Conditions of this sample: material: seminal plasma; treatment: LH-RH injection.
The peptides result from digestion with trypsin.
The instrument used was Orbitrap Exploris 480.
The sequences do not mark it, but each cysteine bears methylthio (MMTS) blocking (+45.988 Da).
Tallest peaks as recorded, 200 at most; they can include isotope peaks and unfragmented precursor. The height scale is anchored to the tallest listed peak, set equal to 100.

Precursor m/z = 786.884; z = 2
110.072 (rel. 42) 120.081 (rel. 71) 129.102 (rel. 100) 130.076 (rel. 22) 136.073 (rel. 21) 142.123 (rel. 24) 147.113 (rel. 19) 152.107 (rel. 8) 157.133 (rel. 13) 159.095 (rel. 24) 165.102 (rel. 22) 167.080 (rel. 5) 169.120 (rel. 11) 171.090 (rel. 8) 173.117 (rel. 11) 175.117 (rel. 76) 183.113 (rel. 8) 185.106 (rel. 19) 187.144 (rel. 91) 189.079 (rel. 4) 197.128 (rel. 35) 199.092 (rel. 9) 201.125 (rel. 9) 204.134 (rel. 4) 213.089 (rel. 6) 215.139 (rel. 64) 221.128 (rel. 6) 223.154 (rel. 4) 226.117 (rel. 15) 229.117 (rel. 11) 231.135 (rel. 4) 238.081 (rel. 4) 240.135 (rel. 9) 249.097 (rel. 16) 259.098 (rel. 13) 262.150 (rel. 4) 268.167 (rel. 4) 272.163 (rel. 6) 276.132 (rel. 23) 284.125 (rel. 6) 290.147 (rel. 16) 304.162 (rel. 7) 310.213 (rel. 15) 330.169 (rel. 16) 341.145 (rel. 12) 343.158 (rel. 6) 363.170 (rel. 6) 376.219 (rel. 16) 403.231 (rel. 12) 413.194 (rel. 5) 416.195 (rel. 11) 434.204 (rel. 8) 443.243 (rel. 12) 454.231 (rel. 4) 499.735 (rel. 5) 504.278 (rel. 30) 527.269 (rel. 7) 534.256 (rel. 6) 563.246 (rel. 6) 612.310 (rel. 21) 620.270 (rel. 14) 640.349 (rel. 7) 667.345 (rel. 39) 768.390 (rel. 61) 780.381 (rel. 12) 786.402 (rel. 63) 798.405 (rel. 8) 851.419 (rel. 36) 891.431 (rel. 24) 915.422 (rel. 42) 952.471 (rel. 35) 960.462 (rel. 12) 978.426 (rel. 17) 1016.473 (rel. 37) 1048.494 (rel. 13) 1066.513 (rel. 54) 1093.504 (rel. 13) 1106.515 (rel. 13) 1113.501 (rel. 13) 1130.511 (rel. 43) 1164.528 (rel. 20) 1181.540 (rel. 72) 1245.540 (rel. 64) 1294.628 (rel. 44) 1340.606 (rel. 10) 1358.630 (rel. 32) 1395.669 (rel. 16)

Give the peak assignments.
Imm-Y	136.073
y1	175.117
a2	187.144
b2-H2O	197.128
b2	215.139
y2	290.147
b3-H2O	310.213
int TLD	330.169
y3	403.231
b4	443.243
y8-H2O++	499.735
y4	504.278
y5	667.345
y6	768.390
y7	915.422
y8-CH4SO	952.471
y8	1016.473
y9-CH4SO	1066.513
y9-NH3	1113.501
y9	1130.511
y10-CH4SO	1181.540
y10	1245.540
y11-CH4SO	1294.628
y11-H2O	1340.606
y11	1358.630
y12-CH4SO	1395.669

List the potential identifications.
ITLDNTM[Oxidation]TYTLDR 0.99

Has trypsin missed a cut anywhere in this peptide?
Count: 0.

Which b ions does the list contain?
b2 and b4.

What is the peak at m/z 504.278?
m/z 504.278 is y4: the last 4 residues (TLDR), charge 1+.